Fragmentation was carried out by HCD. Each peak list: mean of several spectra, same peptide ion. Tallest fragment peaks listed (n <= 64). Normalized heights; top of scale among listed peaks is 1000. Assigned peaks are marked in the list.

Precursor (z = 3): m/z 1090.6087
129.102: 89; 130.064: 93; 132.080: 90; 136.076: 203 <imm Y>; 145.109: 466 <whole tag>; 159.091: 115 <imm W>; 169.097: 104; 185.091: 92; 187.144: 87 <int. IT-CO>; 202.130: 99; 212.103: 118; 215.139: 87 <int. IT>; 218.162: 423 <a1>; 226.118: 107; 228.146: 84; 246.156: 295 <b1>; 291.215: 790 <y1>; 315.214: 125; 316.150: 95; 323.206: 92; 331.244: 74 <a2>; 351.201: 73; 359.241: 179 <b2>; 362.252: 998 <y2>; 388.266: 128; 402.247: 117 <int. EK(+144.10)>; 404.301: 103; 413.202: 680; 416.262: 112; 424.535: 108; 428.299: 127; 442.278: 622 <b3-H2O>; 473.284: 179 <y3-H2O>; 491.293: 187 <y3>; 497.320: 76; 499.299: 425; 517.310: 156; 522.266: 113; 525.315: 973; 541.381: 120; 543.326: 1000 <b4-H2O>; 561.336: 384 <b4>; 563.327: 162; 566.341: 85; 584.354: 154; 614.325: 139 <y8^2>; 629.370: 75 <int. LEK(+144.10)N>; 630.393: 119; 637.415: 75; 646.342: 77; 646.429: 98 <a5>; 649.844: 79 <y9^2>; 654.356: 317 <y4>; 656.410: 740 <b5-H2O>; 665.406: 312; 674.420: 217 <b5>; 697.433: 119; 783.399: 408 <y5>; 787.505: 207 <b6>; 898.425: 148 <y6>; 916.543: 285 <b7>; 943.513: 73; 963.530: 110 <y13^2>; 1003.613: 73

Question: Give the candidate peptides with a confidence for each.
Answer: (+144.10)-TITTILEWLEK(+144.10)NQLAGK(+144.10)DEYEAK(+144.10) (prob. 99%)

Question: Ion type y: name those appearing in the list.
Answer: y1, y2, y3, y4, y5, y6, y8, y9 and y13.

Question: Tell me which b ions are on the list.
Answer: b1, b2, b4, b5, b6 and b7.

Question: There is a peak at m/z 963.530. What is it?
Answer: m/z: 963.530 | Ion: y13^2 | Description: the last 13 residues (KNQLAGKDEYEAK), charge 2+